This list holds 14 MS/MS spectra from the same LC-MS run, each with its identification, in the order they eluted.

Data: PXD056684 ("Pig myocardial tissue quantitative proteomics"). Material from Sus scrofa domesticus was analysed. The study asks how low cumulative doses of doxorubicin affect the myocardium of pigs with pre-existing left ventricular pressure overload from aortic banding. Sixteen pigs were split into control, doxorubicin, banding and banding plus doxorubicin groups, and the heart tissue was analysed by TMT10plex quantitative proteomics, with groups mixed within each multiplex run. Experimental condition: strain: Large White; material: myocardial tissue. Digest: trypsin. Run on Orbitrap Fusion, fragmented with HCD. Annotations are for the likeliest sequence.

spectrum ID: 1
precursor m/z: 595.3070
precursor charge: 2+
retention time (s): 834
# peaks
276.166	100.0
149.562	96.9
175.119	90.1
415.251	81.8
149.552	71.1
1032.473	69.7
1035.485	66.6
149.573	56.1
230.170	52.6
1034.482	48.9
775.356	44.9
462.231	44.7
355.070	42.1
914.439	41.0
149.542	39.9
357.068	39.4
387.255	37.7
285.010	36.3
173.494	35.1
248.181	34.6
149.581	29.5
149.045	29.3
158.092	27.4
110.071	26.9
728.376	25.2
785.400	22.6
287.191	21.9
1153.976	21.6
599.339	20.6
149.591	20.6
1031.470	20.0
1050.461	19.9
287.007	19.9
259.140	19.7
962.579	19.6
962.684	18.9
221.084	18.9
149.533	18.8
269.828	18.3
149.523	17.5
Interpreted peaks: {"158.092": "y1-NH3", "175.119": "y1", "230.170": "cleaved tag", "259.140": "y2-NH3", "276.166": "y2", "287.191": "b1", "387.255": "a2", "415.251": "b2", "462.231": "y4", "599.339": "b4", "728.376": "b5", "775.356": "y7", "785.400": "b6", "914.439": "b7"}
Match: [+229.1629]-GQPSEGETR [probable]
Intensity explained: 40%; Neutral mass: 1188.599 Da

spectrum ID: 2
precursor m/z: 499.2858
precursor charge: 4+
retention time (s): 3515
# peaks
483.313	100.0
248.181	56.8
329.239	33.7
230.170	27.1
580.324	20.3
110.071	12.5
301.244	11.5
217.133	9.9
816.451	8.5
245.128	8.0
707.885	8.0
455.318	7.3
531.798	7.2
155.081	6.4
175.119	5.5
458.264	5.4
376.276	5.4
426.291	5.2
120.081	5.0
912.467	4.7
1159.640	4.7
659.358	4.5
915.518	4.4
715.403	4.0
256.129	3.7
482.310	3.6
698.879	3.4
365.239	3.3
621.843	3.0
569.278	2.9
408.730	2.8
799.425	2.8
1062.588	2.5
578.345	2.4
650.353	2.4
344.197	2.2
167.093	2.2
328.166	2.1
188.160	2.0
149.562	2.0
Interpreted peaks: {"155.081": "internal PG", "175.119": "y1", "230.170": "cleaved tag", "301.244": "a1", "329.239": "b1", "426.291": "b2", "455.318": "a3", "483.313": "b3", "698.879": "y12-H2O²⁺", "707.885": "y12²⁺"}
Match: [+229.1629]-VPGPVTGQAVRWRGER [probable]
Intensity explained: 51%; Neutral mass: 1993.114 Da

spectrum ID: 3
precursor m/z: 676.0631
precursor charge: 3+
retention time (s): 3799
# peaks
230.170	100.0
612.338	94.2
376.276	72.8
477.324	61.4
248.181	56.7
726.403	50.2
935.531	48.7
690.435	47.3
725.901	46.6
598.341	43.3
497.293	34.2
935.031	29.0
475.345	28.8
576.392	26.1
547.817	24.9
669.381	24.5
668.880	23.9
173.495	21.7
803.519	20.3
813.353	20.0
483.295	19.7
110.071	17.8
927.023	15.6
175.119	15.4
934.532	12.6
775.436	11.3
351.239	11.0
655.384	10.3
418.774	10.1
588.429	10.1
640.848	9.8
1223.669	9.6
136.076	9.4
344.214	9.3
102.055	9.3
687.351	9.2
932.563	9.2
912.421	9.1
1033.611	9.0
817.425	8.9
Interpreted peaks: {"102.055": "imm(E)", "136.076": "imm(Y)", "230.170": "cleaved tag", "344.214": "b1", "351.239": "b2²⁺", "376.276": "y1", "477.324": "y2", "497.293": "b4²⁺", "547.817": "b5²⁺", "576.392": "y3", "612.338": "b6²⁺", "668.880": "b7²⁺", "669.381": "b7²⁺ M+1", "690.435": "y4", "725.901": "b8²⁺", "726.403": "b8²⁺ M+1", "775.436": "b9²⁺", "803.519": "y5", "932.563": "y6", "1033.611": "y7", "1223.669": "b6"}
Match: [+229.1629]-NK[+229.1629]YETEINVTK[+229.1629] [secure]
Intensity explained: 64%; Neutral mass: 2025.167 Da

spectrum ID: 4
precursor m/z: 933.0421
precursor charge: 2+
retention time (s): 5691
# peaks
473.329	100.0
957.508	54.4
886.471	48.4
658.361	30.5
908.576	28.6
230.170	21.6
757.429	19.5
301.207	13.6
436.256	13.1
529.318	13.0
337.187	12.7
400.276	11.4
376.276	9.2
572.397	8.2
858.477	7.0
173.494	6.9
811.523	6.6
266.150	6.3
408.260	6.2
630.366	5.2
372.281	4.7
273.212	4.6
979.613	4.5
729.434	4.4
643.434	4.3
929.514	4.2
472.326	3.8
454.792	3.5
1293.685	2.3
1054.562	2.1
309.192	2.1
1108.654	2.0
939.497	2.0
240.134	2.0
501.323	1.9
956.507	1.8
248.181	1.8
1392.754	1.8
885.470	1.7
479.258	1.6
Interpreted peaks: {"230.170": "cleaved tag", "240.134": "internal PAA", "266.150": "internal APP", "273.212": "a1", "301.207": "b1", "337.187": "internal APPA", "372.281": "a2", "376.276": "y1", "400.276": "b2", "436.256": "internal PPAAV", "454.792": "y7²⁺", "473.329": "y2", "501.323": "a3", "529.318": "b3", "572.397": "y3", "630.366": "a4", "643.434": "y4", "658.361": "b4", "729.434": "a5", "757.429": "b5", "811.523": "y6", "858.477": "a6", "886.471": "b6", "908.576": "y7", "929.514": "a7", "939.497": "b7-H2O", "957.508": "b7", "979.613": "y8", "1054.562": "b8", "1108.654": "y9", "1293.685": "b11", "1392.754": "b12"}
Match: [+229.1629]-AVEEVEAPPAAVPK[+229.1629] [secure]
Intensity explained: 95%; Neutral mass: 1864.070 Da

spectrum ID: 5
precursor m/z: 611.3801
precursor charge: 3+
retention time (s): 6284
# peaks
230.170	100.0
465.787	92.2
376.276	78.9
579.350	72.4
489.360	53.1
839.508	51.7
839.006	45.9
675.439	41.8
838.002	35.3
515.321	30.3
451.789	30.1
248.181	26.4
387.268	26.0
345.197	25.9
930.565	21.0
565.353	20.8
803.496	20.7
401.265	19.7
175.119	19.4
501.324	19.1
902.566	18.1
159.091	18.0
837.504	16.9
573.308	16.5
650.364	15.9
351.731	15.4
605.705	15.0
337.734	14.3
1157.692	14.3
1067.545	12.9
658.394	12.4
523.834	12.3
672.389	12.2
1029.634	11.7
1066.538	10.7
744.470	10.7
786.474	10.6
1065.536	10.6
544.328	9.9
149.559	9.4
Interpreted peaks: {"159.091": "imm(W)", "230.170": "cleaved tag", "345.197": "b1", "351.731": "b2²⁺", "376.276": "y1", "401.265": "b3²⁺", "451.789": "y5²⁺", "465.787": "b4²⁺", "489.360": "y2", "515.321": "b5²⁺", "579.350": "b6²⁺", "605.705": "precursor-NH3³⁺", "672.389": "b7²⁺", "675.439": "y3", "744.470": "y8²⁺", "786.474": "y4-NH3", "803.496": "y4", "902.566": "y5", "930.565": "b4", "1029.634": "b5", "1157.692": "b6"}
Match: [+229.1629]-DK[+229.1629]VEVQWLK[+229.1629] [secure]
Intensity explained: 65%; Neutral mass: 1831.118 Da

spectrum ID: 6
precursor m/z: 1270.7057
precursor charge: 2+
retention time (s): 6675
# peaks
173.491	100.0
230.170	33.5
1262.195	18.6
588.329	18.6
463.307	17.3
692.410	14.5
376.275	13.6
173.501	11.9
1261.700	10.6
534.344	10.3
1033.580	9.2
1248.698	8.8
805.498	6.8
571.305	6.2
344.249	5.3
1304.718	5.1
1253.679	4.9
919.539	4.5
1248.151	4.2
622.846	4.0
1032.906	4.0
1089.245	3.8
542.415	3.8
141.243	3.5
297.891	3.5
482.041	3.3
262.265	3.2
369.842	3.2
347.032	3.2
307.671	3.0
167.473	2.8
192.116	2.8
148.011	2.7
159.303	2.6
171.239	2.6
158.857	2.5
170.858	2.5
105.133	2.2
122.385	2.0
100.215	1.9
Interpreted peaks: {"230.170": "cleaved tag", "376.275": "y1", "463.307": "y2", "534.344": "y3", "571.305": "b3-NH3", "588.329": "b3", "692.410": "y5", "805.498": "y6", "919.539": "y7", "1033.580": "y8", "1261.700": "precursor-H2O²⁺", "1262.195": "precursor-NH3²⁺"}
Match: [+229.1629]-RSDTGLYTITAVNNLGTASK[+229.1629] [probable]
Intensity explained: 45%; Neutral mass: 2539.397 Da

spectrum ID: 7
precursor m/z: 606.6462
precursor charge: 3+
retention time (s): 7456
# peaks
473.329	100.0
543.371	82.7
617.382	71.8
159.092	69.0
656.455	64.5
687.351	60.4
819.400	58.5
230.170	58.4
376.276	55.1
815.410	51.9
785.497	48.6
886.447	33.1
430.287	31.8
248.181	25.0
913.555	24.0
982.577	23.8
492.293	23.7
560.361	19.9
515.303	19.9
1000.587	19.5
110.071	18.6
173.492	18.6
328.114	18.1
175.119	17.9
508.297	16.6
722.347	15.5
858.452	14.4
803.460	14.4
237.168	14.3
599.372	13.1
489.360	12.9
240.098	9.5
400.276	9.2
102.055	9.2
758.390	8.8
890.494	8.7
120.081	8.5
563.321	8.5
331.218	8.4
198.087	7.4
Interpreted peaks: {"120.081": "imm(F)", "175.119": "y1", "230.170": "cleaved tag", "328.114": "internal PDD", "400.276": "b2", "492.293": "y4", "515.303": "b3", "687.351": "b5", "722.347": "y6", "758.390": "b6", "815.410": "b7", "819.400": "y7", "858.452": "a8", "886.447": "b8"}
Match: [+229.1629]-AVDGDAGALPDDVAFR [secure]
Intensity explained: 33%; Neutral mass: 1816.917 Da

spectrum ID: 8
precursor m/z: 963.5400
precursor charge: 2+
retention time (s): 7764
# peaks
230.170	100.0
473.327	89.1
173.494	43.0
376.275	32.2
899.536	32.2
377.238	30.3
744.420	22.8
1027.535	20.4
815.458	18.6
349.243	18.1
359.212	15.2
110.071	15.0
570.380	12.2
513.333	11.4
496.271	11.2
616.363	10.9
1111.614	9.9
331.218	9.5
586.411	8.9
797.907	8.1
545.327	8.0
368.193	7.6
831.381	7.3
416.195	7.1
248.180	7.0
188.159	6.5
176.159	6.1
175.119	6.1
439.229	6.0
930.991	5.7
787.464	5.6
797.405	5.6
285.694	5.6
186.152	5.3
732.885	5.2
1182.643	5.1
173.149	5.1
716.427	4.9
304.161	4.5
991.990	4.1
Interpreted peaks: {"230.170": "cleaved tag", "349.243": "a1", "368.193": "internal PAAQ", "376.275": "y1", "377.238": "b1", "439.229": "internal PAAQA", "473.327": "y2", "545.327": "b3", "586.411": "y3", "616.363": "b4", "716.427": "a5", "744.420": "b5", "787.464": "a6", "815.458": "b6", "899.536": "y6", "1027.535": "b8", "1111.614": "y8", "1182.643": "y9"}
Match: [+229.1629]-FPAAQAPDPSEIPK[+229.1629] [secure]
Intensity explained: 68%; Neutral mass: 1925.065 Da

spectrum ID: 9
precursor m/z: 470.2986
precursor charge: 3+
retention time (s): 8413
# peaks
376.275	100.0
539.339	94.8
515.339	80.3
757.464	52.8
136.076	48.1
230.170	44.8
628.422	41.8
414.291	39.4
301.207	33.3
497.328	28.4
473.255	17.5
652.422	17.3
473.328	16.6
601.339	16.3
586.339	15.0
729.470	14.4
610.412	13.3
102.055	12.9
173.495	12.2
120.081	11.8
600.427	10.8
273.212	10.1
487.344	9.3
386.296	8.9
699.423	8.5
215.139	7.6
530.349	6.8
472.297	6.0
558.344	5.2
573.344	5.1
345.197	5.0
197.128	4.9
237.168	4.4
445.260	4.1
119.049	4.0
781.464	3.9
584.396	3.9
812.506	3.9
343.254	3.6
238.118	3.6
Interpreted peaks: {"102.055": "imm(E)", "136.076": "imm(Y)", "197.128": "internal LT-H2O", "215.139": "internal LT", "230.170": "cleaved tag", "273.212": "a1", "301.207": "b1", "376.275": "y1", "386.296": "a2", "414.291": "b2", "487.344": "a3", "497.328": "b3-H2O", "515.339": "b3", "539.339": "y2", "600.427": "a4", "610.412": "b4-H2O", "628.422": "b4", "652.422": "y3", "729.470": "a5", "757.464": "b5", "781.464": "y4"}
Match: [+229.1629]-ALTLEIYK[+229.1629] [secure]
Intensity explained: 82%; Neutral mass: 1407.874 Da

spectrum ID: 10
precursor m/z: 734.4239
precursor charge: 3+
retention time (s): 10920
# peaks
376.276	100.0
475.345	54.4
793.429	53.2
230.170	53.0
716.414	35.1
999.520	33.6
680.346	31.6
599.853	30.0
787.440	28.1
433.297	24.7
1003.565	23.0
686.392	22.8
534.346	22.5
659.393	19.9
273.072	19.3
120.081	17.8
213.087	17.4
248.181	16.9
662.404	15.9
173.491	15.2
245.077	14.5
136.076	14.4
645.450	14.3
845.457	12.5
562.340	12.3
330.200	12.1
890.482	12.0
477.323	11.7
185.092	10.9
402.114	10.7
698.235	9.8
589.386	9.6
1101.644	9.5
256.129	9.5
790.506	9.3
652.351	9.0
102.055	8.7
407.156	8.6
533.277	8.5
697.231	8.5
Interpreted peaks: {"102.055": "imm(E)", "120.081": "imm(F)", "230.170": "cleaved tag", "376.276": "y1", "477.323": "y2", "533.277": "b3", "534.346": "y3", "599.853": "y10²⁺", "652.351": "a4", "662.404": "y4", "680.346": "b4", "793.429": "b5", "890.482": "b6", "1003.565": "b7", "1101.644": "y9"}
Match: [+229.1629]-SESFLPLPPAGTLQGTK[+229.1629] [secure]
Intensity explained: 48%; Neutral mass: 2200.250 Da

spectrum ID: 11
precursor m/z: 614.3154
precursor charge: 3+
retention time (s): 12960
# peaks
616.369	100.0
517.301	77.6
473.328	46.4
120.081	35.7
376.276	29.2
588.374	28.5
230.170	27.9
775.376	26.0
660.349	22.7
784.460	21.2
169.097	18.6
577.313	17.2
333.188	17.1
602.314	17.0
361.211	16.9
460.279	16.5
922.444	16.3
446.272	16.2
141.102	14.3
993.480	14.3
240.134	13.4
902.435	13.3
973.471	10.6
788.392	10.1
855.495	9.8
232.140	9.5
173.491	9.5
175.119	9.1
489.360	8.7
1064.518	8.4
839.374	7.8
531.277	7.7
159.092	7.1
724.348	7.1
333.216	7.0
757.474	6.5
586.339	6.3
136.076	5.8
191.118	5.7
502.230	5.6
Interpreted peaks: {"120.081": "imm(F)", "141.102": "internal PA-CO", "169.097": "internal PA", "175.119": "y1", "230.170": "cleaved tag", "232.140": "y2", "240.134": "internal PAA", "333.188": "y3", "333.216": "a1", "361.211": "b1", "446.272": "y4", "460.279": "b2", "502.230": "internal PAAFD", "517.301": "b3", "577.313": "y5", "588.374": "a4", "616.369": "b4", "660.349": "y6-CH4SO", "724.348": "y6", "775.376": "y7-CH4SO", "784.460": "b6", "839.374": "y7", "855.495": "b7", "922.444": "y8-CH4SO", "993.480": "y9-CH4SO", "1064.518": "y10-CH4SO"}
Match: [+229.1629]-MVGVPAAFDM[+15.9949]MLTGR [probable]
Intensity explained: 75%; Neutral mass: 1839.924 Da
Further peaks fit a co-eluting peptide: [+229.1629]-WDAWNALGNLPK[+229.1629], charge 3, m/z 615.01; its peaks: y1 376.276, y2 473.328, b2 531.277, b3 602.314, y5 757.474, b4 788.392, b5 902.435, b6 973.471

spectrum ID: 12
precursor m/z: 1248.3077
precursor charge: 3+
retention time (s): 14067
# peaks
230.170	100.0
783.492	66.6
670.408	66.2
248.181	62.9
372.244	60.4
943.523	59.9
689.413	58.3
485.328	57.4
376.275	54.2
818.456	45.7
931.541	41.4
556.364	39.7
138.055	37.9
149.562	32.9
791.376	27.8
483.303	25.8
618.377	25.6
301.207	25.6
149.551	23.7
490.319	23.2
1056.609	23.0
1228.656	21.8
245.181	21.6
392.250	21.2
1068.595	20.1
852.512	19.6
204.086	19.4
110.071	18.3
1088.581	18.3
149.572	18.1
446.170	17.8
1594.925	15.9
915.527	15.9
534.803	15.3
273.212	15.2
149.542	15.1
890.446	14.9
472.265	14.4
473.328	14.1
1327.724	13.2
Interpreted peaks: {"110.071": "imm(H)", "230.170": "cleaved tag", "273.212": "a1", "301.207": "b1", "372.244": "b2", "376.275": "y1", "446.170": "internal C[+57.0215]IGD", "485.328": "b3", "490.319": "y2", "534.803": "y7²⁺", "556.364": "b4", "618.377": "y3", "670.408": "b5", "689.413": "y4", "783.492": "b6", "818.456": "y5", "915.527": "a7", "931.541": "y6", "943.523": "b7", "1056.609": "b8", "1068.595": "y7", "1228.656": "b10", "1327.724": "b11"}
Match: [+229.1629]-AAIANLC[+57.0215]IGDVITAIDGENTSNMTHLEAQNK[+229.1629] [secure]
Intensity explained: 69%; Neutral mass: 3741.901 Da

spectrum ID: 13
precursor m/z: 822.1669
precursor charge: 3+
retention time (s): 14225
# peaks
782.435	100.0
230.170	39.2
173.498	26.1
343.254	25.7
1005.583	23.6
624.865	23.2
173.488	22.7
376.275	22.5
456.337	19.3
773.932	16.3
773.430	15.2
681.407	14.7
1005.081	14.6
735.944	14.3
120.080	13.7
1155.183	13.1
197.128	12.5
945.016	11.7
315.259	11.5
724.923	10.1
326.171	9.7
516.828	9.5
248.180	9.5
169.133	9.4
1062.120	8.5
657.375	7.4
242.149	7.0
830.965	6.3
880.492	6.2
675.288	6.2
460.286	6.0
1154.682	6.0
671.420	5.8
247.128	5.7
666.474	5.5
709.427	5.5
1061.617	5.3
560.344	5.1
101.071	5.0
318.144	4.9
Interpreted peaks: {"101.071": "imm(Q)", "230.170": "cleaved tag", "315.259": "a1", "343.254": "b1", "376.275": "y1", "456.337": "b2", "666.474": "b4", "671.420": "y10²⁺", "735.944": "y11²⁺", "1005.081": "y16²⁺", "1005.583": "y16²⁺ M+1", "1061.617": "y17²⁺", "1062.120": "y17²⁺ M+1"}
Match: [+229.1629]-LLPLVNDEALIRDVAQVK[+229.1629] [probable]
Intensity explained: 34%; Neutral mass: 2463.479 Da

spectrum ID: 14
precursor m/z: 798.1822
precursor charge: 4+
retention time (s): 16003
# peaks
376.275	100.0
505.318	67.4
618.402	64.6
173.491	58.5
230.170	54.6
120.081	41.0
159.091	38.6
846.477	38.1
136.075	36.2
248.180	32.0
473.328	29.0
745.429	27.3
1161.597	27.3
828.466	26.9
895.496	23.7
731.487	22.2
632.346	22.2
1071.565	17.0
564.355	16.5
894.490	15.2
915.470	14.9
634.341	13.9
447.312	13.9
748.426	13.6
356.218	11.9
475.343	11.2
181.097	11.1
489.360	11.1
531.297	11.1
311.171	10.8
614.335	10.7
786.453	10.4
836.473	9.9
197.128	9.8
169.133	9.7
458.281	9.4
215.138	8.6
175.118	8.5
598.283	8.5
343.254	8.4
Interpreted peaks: {"136.075": "imm(Y)", "159.091": "imm(W)", "169.133": "internal PV-CO", "197.128": "internal PV", "215.138": "internal TI", "230.170": "cleaved tag", "311.171": "internal PVN", "356.218": "internal IIE", "376.275": "y1", "505.318": "y2", "531.297": "b3", "614.335": "b4-H2O", "618.402": "y3", "632.346": "b4", "731.487": "y4", "745.429": "b5", "828.466": "b6-H2O", "846.477": "b6", "1161.597": "b8"}
Match: [+229.1629]-DSVTITWEIPTVDGGAPVNNYIIEK[+229.1629] [probable]
Intensity explained: 61%; Neutral mass: 3188.700 Da